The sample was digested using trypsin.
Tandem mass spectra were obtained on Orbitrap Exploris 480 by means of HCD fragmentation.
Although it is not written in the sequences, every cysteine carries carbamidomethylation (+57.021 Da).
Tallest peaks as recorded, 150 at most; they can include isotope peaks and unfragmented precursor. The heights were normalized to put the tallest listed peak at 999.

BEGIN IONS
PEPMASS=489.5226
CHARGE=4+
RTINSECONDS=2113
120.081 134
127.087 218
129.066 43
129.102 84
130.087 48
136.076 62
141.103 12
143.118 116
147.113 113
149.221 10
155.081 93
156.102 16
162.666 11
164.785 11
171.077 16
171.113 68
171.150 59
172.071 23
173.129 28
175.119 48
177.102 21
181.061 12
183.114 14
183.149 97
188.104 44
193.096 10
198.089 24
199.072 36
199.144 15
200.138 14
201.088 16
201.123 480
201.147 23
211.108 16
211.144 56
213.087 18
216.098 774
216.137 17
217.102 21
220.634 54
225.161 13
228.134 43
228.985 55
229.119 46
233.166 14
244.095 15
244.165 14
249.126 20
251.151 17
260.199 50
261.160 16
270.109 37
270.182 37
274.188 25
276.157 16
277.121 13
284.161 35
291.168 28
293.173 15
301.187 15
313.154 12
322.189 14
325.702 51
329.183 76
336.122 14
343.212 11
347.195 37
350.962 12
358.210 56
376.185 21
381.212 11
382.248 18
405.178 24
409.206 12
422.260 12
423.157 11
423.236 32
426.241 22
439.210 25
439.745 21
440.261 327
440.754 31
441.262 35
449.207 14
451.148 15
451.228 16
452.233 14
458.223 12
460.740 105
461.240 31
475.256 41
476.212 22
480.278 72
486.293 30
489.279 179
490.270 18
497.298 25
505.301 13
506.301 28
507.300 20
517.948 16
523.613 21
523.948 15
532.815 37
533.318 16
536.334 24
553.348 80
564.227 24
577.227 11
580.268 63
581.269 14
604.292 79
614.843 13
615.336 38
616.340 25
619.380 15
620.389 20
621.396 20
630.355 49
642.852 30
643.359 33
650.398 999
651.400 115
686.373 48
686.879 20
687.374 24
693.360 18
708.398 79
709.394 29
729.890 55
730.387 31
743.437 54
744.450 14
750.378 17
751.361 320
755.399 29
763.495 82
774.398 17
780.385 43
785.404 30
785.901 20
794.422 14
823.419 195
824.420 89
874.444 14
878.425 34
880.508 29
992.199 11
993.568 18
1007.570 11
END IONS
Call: GLVVQSSGYALHLSGKPGGK
ID confidence: good
Modified residues: none | Elemental formula: C87H143N25O26 | Measured neutral mass: 1954.061 Da
Assigned peaks: 147.11 = y1; 261.16 = y3; 358.21 = y4; 630.36 = y7; 743.44 = y8; 880.51 = y9; 440.75 = y9(2+); 993.57 = y10; 497.30 = y10(2+); 532.82 = y11(2+); 642.85 = y13(2+); 686.37 = y14(2+); 729.89 = y15(2+); 171.11 = b2; 270.18 = b3; 129.10 = y1-H2O; 130.09 = y1-NH3; 785.40 = y16-NH3(2+); 480.28 = b5-NH3; 874.44 = b9-NH3; 143.12 = a2; 136.08 = imm(Y); 533.32 = y11(2+)+i; 643.36 = y13(2+)+i; 686.88 = y14(2+)+i; 730.39 = y15(2+)+i; 785.90 = y16-NH3(2+)+i
Likely co-fragmented peptide: TNLPIPPAR (2+), giving 175.12 = y1; 216.10 = b2; 329.18 = b3; 343.21 = y3; 440.26 = y4; 553.35 = y5; 650.40 = y6